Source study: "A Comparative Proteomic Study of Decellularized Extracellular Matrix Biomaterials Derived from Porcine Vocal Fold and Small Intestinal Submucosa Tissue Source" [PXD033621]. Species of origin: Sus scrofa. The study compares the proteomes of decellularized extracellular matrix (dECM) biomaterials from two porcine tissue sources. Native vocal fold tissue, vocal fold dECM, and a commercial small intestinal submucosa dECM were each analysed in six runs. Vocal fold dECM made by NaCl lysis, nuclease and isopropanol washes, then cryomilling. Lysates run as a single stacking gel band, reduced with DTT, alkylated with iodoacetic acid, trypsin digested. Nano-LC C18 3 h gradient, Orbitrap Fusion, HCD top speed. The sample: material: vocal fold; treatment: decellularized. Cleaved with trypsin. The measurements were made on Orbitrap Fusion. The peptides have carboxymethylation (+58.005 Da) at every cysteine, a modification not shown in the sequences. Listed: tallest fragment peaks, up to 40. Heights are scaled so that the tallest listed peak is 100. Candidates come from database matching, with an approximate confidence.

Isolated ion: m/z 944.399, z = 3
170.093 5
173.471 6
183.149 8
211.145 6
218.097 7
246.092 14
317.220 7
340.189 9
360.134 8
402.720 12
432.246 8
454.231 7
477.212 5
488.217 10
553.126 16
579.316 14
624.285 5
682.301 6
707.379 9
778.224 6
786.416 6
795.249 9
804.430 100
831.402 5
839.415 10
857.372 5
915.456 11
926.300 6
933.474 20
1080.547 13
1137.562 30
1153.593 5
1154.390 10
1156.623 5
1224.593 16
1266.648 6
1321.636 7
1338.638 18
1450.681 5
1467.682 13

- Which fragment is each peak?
  183.149 [int. PL-28], 211.145 [int. PL], 317.220 [y3], 340.189 [int. PLE], 402.720 [y8^2+], 432.246 [y4], 454.231 [int. NPLE], 488.217 [int. PGAFD], 579.316 [y5], 707.379 [y7], 786.416 [y8-18], 804.430 [y8], 839.415 [y16^2+], 915.456 [y9-18], 926.300 [b7], 933.474 [y9], 1080.547 [y10], 1137.562 [y11], 1154.390 [b10], 1224.593 [y12], 1338.638 [y13], 1467.682 [y14]

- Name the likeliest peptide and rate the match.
  NM(ox)NCIEM(ox)GGNPLENSGFEPGAFDGLK
Conf.: 99%

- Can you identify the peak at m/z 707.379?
  m/z 707.379 corresponds to y7, i.e. the last 7 residues (GAFDGLK), charge 1+.